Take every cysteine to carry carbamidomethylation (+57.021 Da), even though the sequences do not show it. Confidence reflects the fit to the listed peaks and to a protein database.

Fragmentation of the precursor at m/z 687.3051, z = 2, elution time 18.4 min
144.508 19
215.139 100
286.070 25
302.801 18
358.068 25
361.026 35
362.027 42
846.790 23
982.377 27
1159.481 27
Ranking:
1. DTEGGPKEEESPV (0.60)
Neutral mass: 1372.596 Da
Peaks accounted for:
m/z 215.139: y(2)
m/z 1159.481: b(11)

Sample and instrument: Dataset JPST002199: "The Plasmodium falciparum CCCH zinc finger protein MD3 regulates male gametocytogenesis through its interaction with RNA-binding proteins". Sample conditions: organism: Plasmodium falciparum. The sample was digested using trypsin. Dissociation method: HCD.